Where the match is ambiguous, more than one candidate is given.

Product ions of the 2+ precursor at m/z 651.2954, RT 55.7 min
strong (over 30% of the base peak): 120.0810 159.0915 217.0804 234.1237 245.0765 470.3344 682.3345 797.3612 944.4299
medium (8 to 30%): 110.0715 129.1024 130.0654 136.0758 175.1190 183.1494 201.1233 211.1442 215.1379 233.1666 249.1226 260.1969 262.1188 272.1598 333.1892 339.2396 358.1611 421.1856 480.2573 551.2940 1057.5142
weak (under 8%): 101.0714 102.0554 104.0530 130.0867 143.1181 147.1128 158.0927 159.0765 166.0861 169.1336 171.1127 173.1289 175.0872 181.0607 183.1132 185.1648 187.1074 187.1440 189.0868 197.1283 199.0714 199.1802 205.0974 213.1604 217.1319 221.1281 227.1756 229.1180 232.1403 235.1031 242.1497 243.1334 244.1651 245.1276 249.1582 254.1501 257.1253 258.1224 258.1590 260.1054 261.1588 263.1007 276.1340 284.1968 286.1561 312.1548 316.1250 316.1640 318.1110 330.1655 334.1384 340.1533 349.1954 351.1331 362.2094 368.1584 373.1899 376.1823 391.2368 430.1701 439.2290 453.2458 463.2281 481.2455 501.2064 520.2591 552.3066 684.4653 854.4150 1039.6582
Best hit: DEIFDMAFTGR, secure
Modifications: none; Backbone bonds with an ion: 9 of 10; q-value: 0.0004; Taxon: Saccharomyces cerevisiae; Measured neutral mass: 1300.576 Da; Order not shown by the fragments: D1-E2
Ions assigned: 245.0765: b2+, 120.0810: immonium F, 944.4299: y8+, 217.0804: a2+, 797.3612: y7+, 682.3345: y6+, 551.2940: y5+, 480.2573: y4+, 358.1611: b3+, 233.1666: internal-IF-CO, 249.1226: internal-FT, 175.1190: y1+, 1057.5142: y9+, 333.1892: y3+, 215.1379: internal-EI-CO, 232.1403: y2+, 261.1588: internal-IF, 159.0765: internal-TG, 263.1007: internal-FD, 316.1640: y3-NH3+, 243.1334: internal-EI, 102.0554: immonium E, 330.1655: a3+, 104.0530: immonium M, 158.0927: y1-NH3+, 318.1110: internal-DMA, 520.2591: y9-H2O++, 221.1281: internal-FT-CO, 340.1533: b3-H2O+, 463.2281: y4-NH3+

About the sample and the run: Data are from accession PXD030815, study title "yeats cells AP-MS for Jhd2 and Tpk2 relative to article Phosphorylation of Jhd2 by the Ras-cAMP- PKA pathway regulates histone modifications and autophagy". The sample was taken from Saccharomyces cerevisiae. Sample conditions: material: affinity-purified protein complexes from cell lysate; medium: YPD rich medium; time: grown to OD600 1.0; extract: anti-FLAG or IgG bead affinity purification, on-bead trypsin digest. The peptides result from digestion with trypsin. Peptides were fragmented with HCD and the spectra were recorded on Q Exactive HF.